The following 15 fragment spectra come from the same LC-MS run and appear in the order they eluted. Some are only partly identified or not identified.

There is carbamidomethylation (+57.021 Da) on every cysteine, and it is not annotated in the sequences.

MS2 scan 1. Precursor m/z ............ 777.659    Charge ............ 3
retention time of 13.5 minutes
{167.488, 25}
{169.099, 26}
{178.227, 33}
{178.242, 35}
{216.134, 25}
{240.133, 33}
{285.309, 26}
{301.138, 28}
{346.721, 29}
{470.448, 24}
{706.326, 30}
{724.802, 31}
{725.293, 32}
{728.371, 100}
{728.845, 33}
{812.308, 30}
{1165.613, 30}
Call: no peptide assigned
Precursor neutral mass: 2329.955 Da

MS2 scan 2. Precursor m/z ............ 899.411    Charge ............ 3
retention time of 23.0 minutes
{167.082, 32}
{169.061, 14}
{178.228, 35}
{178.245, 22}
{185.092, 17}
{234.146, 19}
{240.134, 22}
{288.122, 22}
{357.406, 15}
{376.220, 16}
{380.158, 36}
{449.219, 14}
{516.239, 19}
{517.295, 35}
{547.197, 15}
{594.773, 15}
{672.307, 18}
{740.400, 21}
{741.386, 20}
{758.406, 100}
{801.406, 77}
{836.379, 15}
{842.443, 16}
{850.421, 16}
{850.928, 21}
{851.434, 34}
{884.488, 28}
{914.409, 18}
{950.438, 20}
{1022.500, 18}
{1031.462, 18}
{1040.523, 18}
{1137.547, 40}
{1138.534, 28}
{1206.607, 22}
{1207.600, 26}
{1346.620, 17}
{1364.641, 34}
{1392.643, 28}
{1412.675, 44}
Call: GAHAHSGPTSAGSSSVPS[Phospho]PGQPGSPSVSK via the M+1 peak
Estimated confidence: toss-up
Competing matches: GAHAHSGPTSAGSSS[Phospho]VPSPGQPGSPSVSK via the M+1 peak, long shot
The peaks do not settle the modification site.
Precursor neutral mass: 2695.211 Da (M+1 peak)
Matched peaks (top candidate): 234.15 = y2; 516.24 = b12(2+); 517.30 = y5; 740.40 = y8-H2O; 741.39 = y8-NH3; 758.41 = y8; 1031.46 = b12; 1040.52 = y11; 1206.61 = y13-H3PO4; 1207.60 = y13-H3PO4+i

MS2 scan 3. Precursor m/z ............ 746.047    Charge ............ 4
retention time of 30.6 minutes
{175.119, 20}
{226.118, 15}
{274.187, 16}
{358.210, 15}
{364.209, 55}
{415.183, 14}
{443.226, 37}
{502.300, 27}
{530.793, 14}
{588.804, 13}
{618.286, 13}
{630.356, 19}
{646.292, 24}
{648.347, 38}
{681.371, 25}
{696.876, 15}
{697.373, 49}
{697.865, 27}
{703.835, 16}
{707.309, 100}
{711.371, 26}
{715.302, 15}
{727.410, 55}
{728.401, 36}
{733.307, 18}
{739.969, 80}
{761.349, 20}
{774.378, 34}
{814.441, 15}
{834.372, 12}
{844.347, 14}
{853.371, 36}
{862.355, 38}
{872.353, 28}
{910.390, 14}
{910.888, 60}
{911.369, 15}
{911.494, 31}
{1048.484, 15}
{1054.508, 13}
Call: SRDESASETS[Phospho]T[Phospho]PSEHS[Phospho]AAPSPQVEVR
Estimated confidence: long shot
Competing matches: SRDESASETST[Phospho]PS[Phospho]EHS[Phospho]AAPSPQVEVR, long shot; SRDESASETS[Phospho]T[Phospho]PS[Phospho]EHSAAPSPQVEVR, long shot; SRDESASETS[Phospho]TPS[Phospho]EHS[Phospho]AAPSPQVEVR, long shot
The peaks do not settle the modification site.
Precursor neutral mass: 2980.159 Da
Matched peaks (top candidate): 175.12 = y1; 274.19 = y2; 364.21 = y6(2+); 502.30 = y4; 630.36 = y5; 715.30 = b7-H2O; 727.41 = y6; 733.31 = b7; 814.44 = y7; 844.35 = b8-H2O; 862.36 = b8; 911.49 = y8

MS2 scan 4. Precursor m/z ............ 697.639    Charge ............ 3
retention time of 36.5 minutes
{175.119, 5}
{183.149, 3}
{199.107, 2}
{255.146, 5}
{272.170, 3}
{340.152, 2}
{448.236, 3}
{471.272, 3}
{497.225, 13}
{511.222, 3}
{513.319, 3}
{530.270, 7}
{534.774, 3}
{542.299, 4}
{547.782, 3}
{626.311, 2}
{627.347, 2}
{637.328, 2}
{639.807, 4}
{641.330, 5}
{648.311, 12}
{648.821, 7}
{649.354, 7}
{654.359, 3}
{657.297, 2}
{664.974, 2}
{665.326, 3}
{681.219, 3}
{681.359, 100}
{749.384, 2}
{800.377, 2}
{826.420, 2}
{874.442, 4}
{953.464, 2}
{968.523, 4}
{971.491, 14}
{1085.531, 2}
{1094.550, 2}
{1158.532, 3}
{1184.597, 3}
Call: RTS[Phospho]ETSIS[Phospho]PPGSSIGSPNR via the M+1 peak
Estimated confidence: long shot
Competing matches: RTSETS[Phospho]IS[Phospho]PPGSSIGSPNR via the M+1 peak, long shot; RTSET[Phospho]SIS[Phospho]PPGSSIGSPNR via the M+1 peak, long shot; RT[Phospho]SETSIS[Phospho]PPGSSIGSPNR via the M+1 peak, long shot
The peaks do not settle the modification site.
Precursor neutral mass: 2089.895 Da (M+1 peak)
Matched peaks (top candidate): 175.12 = y1; 511.22 = b9-H3PO4(2+); 530.27 = y5; 534.77 = y11(2+); 874.44 = y9; 971.49 = y10

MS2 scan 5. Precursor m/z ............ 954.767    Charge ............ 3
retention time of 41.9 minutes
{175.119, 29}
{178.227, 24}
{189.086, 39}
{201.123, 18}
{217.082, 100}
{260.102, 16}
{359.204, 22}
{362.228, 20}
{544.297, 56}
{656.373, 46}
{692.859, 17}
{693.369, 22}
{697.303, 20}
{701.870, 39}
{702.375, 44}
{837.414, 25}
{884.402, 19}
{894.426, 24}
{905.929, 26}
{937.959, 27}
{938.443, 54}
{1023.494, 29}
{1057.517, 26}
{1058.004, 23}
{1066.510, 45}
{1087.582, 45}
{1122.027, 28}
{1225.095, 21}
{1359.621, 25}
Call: SEVTSQSGLSNS[Phospho]SDSLDSSTRPPSVTR via the M+1 peak
Estimated confidence: toss-up
Competing matches: SEVTSQSGLSNSS[Phospho]DSLDSSTRPPSVTR via the M+1 peak, long shot; SEVTSQSGLSNSSDS[Phospho]LDSSTRPPSVTR via the M+1 peak, long shot
The peaks do not settle the modification site.
Protein match: Disks large-associated protein 4 (Dlgap4, B1AZP2)
Taxon: Mus musculus
Precursor neutral mass: 2861.279 Da (M+1 peak)
Matched peaks (top candidate): 175.12 = y1; 189.09 = a2; 201.12 = internal VT; 217.08 = b2; 544.30 = y10(2+); 656.37 = y6; 692.86 = y13-H2O(2+); 701.87 = y13(2+); 702.38 = y13(2+)+i; 837.41 = y16-H3PO4(2+); 894.43 = y17-H3PO4(2+); 1066.51 = y21-H3PO4(2+); 1087.58 = y10

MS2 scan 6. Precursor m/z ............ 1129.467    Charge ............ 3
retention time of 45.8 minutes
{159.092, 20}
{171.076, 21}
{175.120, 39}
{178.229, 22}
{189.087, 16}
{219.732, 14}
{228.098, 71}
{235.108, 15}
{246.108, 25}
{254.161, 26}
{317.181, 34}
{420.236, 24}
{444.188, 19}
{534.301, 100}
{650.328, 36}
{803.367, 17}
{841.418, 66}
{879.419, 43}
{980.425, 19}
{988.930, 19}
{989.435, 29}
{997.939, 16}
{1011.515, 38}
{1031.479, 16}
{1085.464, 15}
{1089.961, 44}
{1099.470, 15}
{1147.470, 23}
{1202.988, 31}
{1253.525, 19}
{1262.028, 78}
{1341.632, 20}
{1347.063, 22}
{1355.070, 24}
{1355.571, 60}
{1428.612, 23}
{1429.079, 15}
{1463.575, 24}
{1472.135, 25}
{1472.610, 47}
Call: STGVSFWTQDS[Phospho]DENEQERQSDTEDGSSKR via the M+1 peak
Estimated confidence: toss-up
Competing matches: STGVSFWTQDSDENEQERQS[Phospho]DTEDGSSKR via the M+1 peak, long shot
The peaks do not settle the modification site.
Protein match: Protein phosphatase 1 regulatory subunit 12A (Ppp1r12a, Q9DBR7)
Taxon: Mus musculus
Precursor neutral mass: 3385.379 Da (M+1 peak)
Matched peaks (top candidate): 159.09 = immonium W; 171.08 = b2-H2O; 175.12 = y1; 189.09 = b2; 228.10 = b3-H2O; 235.11 = internal SF; 246.11 = b3; 534.30 = y5; 803.37 = y14-NH3(2+); 879.42 = y8; 988.93 = y17-H2O(2+); 989.44 = y17-H2O(2+)+i; 997.94 = y17(2+); 1089.96 = y19-H3PO4(2+); 1262.03 = y22-H3PO4(2+); 1355.07 = y23-H3PO4(2+); 1355.57 = y23-H3PO4(2+)+i; 1428.61 = y24-H3PO4(2+)

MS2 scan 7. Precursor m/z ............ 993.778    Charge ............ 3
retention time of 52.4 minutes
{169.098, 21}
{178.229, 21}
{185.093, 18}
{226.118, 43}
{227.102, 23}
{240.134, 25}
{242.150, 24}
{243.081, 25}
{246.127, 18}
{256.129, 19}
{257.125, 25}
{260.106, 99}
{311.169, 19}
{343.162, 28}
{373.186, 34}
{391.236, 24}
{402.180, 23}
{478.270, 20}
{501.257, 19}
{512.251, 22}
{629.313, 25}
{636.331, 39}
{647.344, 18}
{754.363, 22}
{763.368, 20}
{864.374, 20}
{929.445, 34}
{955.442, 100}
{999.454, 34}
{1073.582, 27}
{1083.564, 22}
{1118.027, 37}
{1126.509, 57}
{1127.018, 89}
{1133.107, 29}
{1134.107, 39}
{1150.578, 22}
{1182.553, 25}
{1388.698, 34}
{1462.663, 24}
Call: VCLQQPSASPQGGSSFES[Phospho]RGSDTGSMLK via the M+1 peak
Estimated confidence: long shot
Competing matches: VCLQQPSASPQGGSSFESRGS[Phospho]DTGSMLK via the M+1 peak, long shot; VCLQQPSASPQGGSS[Phospho]FESRGSDTGSMLK via the M+1 peak, long shot; VCLQQPSASPQGGS[Phospho]SFESRGSDTGSMLK via the M+1 peak, long shot
The peaks do not settle the modification site.
Protein match: Ribosomal protein S6 kinase delta-1 (Rps6kc1, Q8BLK9)
Taxon: Mus musculus
Precursor neutral mass: 2978.312 Da (M+1 peak)
Matched peaks (top candidate): 256.13 = internal PSA; 260.11 = b2; 343.16 = internal PSAS; 373.19 = b3; 391.24 = y3; 402.18 = internal CLQ; 478.27 = y4; 501.26 = b4; 629.31 = b5; 636.33 = y6; 955.44 = y19-H3PO4(2+); 1126.51 = y23-H3PO4(2+); 1127.02 = y23-H3PO4(2+)+i

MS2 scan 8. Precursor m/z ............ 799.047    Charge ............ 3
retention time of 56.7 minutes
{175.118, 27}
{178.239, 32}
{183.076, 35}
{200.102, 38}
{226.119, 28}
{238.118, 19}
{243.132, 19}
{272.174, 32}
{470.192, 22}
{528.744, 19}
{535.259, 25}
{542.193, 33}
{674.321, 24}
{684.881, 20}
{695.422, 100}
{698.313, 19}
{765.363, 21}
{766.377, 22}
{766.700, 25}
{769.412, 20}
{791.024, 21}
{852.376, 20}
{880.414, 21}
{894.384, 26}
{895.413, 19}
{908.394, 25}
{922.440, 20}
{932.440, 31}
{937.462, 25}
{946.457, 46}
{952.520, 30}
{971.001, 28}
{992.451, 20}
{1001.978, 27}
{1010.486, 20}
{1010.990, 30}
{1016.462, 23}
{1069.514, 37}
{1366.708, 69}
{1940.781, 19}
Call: AQSS[Phospho]PASATFPMSVQEPPTKPR via the M+1 peak
Estimated confidence: likely
Competing matches: AQS[Phospho]SPASATFPMSVQEPPTKPR via the M+1 peak, long shot
The peaks do not settle the modification site.
Protein match: Histone deacetylase 4 (Hdac4, Q6NZM9)
Taxon: Mus musculus
Precursor neutral mass: 2394.119 Da (M+1 peak)
Matched peaks (top candidate): 175.12 = y1; 183.08 = b2-NH3; 200.10 = b2; 272.17 = y2; 695.42 = y6; 952.52 = y8; 971.00 = y18(2+); 1366.71 = y12

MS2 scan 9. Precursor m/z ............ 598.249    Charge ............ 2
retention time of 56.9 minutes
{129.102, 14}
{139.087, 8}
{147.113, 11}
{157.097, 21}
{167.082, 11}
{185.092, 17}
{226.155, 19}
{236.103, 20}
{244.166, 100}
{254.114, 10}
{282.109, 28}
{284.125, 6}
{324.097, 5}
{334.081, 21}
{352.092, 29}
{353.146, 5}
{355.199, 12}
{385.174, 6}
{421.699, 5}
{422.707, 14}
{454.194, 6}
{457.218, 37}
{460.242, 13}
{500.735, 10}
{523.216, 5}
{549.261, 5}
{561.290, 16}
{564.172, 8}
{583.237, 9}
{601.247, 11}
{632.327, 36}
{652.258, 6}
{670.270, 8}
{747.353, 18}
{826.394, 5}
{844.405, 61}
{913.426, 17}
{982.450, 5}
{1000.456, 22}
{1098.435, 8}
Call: PSS[Phospho]PDATSEPK
Estimated confidence: near certain
Modifications: phosphorylation on S3
Formula: C46H75N12O23P
Protein match: Cell cycle exit and neuronal differentiation protein 1 (Cend1, Q9JKC6)
Taxon: Mus musculus
Precursor neutral mass: 1194.483 Da
Matched peaks: 129.10 = y1-H2O; 147.11 = y1; 157.10 = a2; 167.08 = b2-H2O; 185.09 = b2; 226.16 = y2-H2O; 244.17 = y2; 254.11 = b3-H3PO4; 284.13 = internal PDA; 324.10 = a3; 334.08 = b3-H2O; 352.09 = b3; 355.20 = y3-H2O; 385.17 = internal PDAT; 422.71 = y8(2+); 457.22 = y9-H3PO4(2+); 460.24 = y4; 500.74 = y10-H3PO4(2+); 549.26 = parent-H3PO4(2+); 561.29 = y5; 564.17 = b5; 601.25 = internal PDATSE; 632.33 = y6; 747.35 = y7; 826.39 = y8-H2O; 844.41 = y8; 913.43 = y9-H3PO4; 1000.46 = y10-H3PO4; 1098.44 = y10

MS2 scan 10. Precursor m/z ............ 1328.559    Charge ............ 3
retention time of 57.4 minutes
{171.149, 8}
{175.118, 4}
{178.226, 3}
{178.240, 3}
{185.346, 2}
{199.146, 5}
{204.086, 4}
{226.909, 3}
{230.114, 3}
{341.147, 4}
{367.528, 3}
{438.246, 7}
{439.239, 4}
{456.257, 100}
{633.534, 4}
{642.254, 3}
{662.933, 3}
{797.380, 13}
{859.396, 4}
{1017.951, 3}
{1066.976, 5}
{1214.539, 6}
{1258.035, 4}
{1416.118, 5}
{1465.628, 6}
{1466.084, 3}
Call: VVETQWDVSSAAS[Phospho]PESPEECARPEEPAS[Phospho]PEDPPSR via the M+1 peak
Estimated confidence: long shot
Competing matches: VVETQWDVSSAASPES[Phospho]PEECARPEEPAS[Phospho]PEDPPSR via the M+1 peak, long shot; VVET[Phospho]QWDVSSAASPESPEECARPEEPAS[Phospho]PEDPPSR via the M+1 peak, long shot; VVETQWDVS[Phospho]SAASPESPEECARPEEPAS[Phospho]PEDPPSR via the M+1 peak, long shot
The peaks do not settle the modification site.
Precursor neutral mass: 3982.655 Da (M+1 peak)
Matched peaks (top candidate): 171.15 = a2; 175.12 = y1; 199.15 = b2; 230.11 = internal TQ; 438.25 = y4-H2O; 456.26 = y4; 797.38 = y7; 1017.95 = y18-H3PO4(2+); 1465.63 = b26-H2O(2+); 1466.08 = b26-NH3(2+)

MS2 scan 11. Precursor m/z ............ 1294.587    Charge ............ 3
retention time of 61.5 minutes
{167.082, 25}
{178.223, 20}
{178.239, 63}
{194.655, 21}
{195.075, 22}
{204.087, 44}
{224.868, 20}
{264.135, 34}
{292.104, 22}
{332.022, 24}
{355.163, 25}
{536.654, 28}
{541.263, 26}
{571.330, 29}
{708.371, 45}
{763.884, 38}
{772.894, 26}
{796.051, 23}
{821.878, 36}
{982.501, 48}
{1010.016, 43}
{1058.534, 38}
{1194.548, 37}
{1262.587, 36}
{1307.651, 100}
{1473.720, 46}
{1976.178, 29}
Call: VKEVHDELEDLPS[Phospho]PPPPLS[Phospho]PPPTTS[Phospho]PHKQTEDK
Estimated confidence: toss-up
Competing matches: VKEVHDELEDLPS[Phospho]PPPPLS[Phospho]PPPT[Phospho]TSPHKQTEDK, long shot
The peaks do not settle the modification site.
Precursor neutral mass: 3880.739 Da
Matched peaks (top candidate): 708.37 = b6; 772.89 = y14-H3PO4(2+); 821.88 = y14(2+); 982.50 = y8; 1194.55 = b10; 1307.65 = b11; 1473.72 = b13-H3PO4

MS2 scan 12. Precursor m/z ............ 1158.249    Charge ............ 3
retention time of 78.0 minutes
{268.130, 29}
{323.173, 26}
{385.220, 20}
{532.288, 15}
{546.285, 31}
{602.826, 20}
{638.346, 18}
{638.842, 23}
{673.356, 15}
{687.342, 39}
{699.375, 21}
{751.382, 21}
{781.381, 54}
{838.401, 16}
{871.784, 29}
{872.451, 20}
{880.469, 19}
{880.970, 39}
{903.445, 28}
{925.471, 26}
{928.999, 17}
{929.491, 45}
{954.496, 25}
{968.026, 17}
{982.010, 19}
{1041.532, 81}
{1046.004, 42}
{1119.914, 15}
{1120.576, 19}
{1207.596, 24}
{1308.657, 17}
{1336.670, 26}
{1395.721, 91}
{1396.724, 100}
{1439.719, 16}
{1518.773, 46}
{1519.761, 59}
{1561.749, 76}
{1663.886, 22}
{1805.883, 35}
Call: RLN[Deamidated]NLS[Phospho]PASHLASSSPPPGLPSGLPSGLPSGSPSR
Estimated confidence: toss-up
Precursor neutral mass: 3471.725 Da
Matched peaks: 385.22 = b3; 687.34 = y7; 880.47 = y19(2+); 880.97 = y19(2+)+i; 929.00 = y20(2+); 1041.53 = y11; 1207.60 = b24-H2O(2+); 1395.72 = y15; 1396.72 = y15+i; 1518.77 = b15-H3PO4

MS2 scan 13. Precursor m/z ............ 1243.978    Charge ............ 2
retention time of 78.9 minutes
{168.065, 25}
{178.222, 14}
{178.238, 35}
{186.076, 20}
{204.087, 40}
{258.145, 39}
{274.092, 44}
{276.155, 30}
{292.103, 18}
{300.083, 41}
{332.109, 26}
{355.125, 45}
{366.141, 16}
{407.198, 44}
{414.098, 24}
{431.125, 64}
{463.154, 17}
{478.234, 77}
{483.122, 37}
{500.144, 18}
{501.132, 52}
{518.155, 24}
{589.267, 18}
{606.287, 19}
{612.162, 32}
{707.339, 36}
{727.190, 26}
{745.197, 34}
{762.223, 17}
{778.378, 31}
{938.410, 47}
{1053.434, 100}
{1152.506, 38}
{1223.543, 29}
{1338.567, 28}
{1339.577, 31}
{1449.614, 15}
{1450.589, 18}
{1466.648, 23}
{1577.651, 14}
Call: N[Ammonia-loss]ADM[Oxidation]SEDMQQDAVDCATQAMEK
Estimated confidence: likely
Precursor neutral mass: 2485.941 Da
Matched peaks: 258.15 = y2-H2O; 276.16 = y2; 332.11 = internal SED; 407.20 = y3; 414.10 = b4-NH3; 431.13 = b4; 463.15 = internal SEDM; 478.23 = y4; 500.14 = b5-H2O; 501.13 = b5-NH3; 518.16 = b5; 589.27 = y5-NH3; 606.29 = y5; 707.34 = y6; 745.20 = b7-NH3; 762.22 = b7; 778.38 = y7; 938.41 = y8; 1053.43 = y9; 1152.51 = y10; 1223.54 = y11; 1338.57 = y12; 1339.58 = y12+i; 1449.61 = y13-NH3; 1577.65 = y14-NH3

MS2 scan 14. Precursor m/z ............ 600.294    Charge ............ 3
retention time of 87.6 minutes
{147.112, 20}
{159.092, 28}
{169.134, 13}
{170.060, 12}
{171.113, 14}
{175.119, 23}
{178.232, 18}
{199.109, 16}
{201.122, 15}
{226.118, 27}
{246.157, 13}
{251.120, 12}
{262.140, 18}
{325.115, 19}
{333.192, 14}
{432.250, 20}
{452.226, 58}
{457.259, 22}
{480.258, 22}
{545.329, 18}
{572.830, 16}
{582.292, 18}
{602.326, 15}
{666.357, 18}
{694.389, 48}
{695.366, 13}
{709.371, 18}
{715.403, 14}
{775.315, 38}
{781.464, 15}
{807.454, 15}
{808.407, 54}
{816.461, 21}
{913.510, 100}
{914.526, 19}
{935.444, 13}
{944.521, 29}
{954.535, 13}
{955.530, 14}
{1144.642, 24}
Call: LST[Phospho]SGESLYHVLGLDK
Estimated confidence: likely
Competing matches: LS[Phospho]TSGESLYHVLGLDK, long shot; LSTS[Phospho]GESLYHVLGLDK, long shot
The peaks do not settle the modification site.
Protein match: DnaJ homolog subfamily C member 5 (Dnajc5, P60904)
Taxon: Mus musculus
Precursor neutral mass: 1797.860 Da
Matched peaks (top candidate): 147.11 = y1; 201.12 = b2; 262.14 = y2; 432.25 = y4; 545.33 = y5; 572.83 = y10(2+); 709.37 = y13(2+); 781.46 = y7; 944.52 = y8; 1144.64 = y10

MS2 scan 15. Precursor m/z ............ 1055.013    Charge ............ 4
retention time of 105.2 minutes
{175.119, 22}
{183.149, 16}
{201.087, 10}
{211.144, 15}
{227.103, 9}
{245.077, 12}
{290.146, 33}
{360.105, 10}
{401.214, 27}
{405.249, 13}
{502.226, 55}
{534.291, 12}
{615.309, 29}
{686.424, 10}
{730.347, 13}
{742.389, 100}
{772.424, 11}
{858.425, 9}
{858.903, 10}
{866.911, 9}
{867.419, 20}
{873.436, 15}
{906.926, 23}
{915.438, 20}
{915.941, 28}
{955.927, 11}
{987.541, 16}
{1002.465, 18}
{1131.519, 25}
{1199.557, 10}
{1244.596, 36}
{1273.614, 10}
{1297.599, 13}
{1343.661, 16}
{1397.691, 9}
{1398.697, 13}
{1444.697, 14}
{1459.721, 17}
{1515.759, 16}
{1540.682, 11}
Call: IPPPPLASVDLDEDFLFT[Phospho]EPLPPPLEFANSFDIPDDR via the M+1 peak
Estimated confidence: likely
Competing matches: IPPPPLASVDLDEDFLFTEPLPPPLEFANS[Phospho]FDIPDDR via the M+1 peak, long shot; IPPPPLAS[Phospho]VDLDEDFLFTEPLPPPLEFANSFDIPDDR via the M+1 peak, long shot
The peaks do not settle the modification site.
Protein match: SH3 and multiple ankyrin repeat domains protein 2 (Shank2, Q80Z38)
Taxon: Mus musculus
Precursor neutral mass: 4216.023 Da (M+1 peak)
Matched peaks (top candidate): 175.12 = y1; 183.15 = a2; 211.14 = b2; 227.10 = internal EP; 245.08 = internal DE; 290.15 = y2; 360.11 = internal DED; 405.25 = b4; 502.23 = y4; 534.29 = internal PPPLE; 615.31 = y5; 686.42 = b7; 866.91 = y15(2+); 867.42 = y15(2+)+i; 906.93 = y16-NH3(2+); 915.44 = y16(2+); 915.94 = y16(2+)+i; 987.54 = b10; 1459.72 = b14

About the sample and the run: The sample material stems from Mus musculus. Sample conditions: strain: C57; material: sensorimotor cortex homogenate; treatment: monomeric alpha-synuclein (control); time: 3 months post-injection; extract: phosphopeptide enrichment (PolyMAC). Protein digestion was performed with trypsin. Instrument: Orbitrap Fusion Lumos; fragmentation: HCD.